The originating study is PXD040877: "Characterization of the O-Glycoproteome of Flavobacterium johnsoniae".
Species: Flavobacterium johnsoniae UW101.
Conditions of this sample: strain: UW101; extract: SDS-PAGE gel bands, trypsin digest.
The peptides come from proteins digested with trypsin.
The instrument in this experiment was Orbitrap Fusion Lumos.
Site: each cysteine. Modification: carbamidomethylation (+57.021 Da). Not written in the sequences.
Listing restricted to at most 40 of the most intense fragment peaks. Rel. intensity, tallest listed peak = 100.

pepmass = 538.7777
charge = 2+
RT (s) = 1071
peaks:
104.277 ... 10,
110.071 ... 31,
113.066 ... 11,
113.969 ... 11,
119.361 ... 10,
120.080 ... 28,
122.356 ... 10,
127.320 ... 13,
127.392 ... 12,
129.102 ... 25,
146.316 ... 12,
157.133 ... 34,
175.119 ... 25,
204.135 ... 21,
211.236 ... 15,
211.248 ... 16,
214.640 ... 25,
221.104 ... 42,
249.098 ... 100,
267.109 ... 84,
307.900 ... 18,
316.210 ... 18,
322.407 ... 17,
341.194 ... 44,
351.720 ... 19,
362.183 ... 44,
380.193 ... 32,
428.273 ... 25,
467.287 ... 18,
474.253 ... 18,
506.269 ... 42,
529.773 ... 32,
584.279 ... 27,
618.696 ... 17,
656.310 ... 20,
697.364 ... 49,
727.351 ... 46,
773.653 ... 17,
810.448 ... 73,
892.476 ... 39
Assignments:
| m/z | ion |
|---|---|
| 204.135 | y2 |
| 341.194 | y3 |
| 584.279 | y5 |
| 697.364 | y6 |
| 810.448 | y7 |
| 474.253 | y8^2 |
| 267.109 | b2 |
| 380.193 | b3 |
| 129.102 | y1-H2O |
| 249.098 | b2-H2O |
| 362.183 | b3-H2O |
| 529.773 | p-H2O^2 |
| 110.071 | Imm-H |
Peptide call: EHLLQDHGK, very strong
Modifications: none; Explained intensity: 51%; Backbone bonds with an ion: 6 of 8; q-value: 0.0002; Protein match: ATPase associated with various cellular activities, AAA_3 (Fjoh_2229, A5FHS1); Residues: 210-218; Species: Flavobacterium johnsoniae